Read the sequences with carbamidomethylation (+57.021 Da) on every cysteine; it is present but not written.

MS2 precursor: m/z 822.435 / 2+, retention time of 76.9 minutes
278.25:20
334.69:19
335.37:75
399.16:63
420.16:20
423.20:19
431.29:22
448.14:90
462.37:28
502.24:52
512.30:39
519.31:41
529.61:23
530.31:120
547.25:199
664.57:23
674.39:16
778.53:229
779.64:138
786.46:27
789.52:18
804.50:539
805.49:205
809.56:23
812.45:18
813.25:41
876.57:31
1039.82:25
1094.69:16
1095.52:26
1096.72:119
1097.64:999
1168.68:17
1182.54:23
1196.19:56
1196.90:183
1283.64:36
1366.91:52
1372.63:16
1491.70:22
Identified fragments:
1097.64,y9
1196.90,y10 +V
1366.91,y12 +GL
278.25,b2 +NY
335.37,b3 +G
448.14,b4 +L
547.25,b5 +V
1491.70,b13
431.29,b4-NH3
530.31,b5-NH3
420.16,a4
519.31,a5
Assignment: NYGLVPEEDITFIK[+6.0201], highly likely, 90%
Calculated monoisotopic mass: 1642.8550 Da
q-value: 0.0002
Source protein: Deoxynucleoside triphosphate triphosphohydrolase SAMHD1 (Samhd1, Q60710)
Species: Mus musculus
Residues whose order the peaks leave open: N1-Y2, P6-I13

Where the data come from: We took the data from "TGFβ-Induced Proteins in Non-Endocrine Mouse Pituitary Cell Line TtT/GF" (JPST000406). Origin (species): Mus musculus. TtT/GF cells SILAC-labelled (light Arg/Lys vs 13C6 Arg/Lys); vehicle (light) mixed with TGFβ or SB431542 (heavy) samples; proteins fractionated into about 24 fractions; LC-MS/MS on LTQ Orbitrap. Recorded for this sample: strain: TtT/GF; material: cultured cells; silac mix: vehicle (light) and SB431542 TGFβ receptor I inhibitor (heavy); fraction: fraction 3. Digestion of the proteins employed trypsin. These spectra were measured on LTQ Orbitrap. MS2 resolution: low (0.5 m/z tolerance).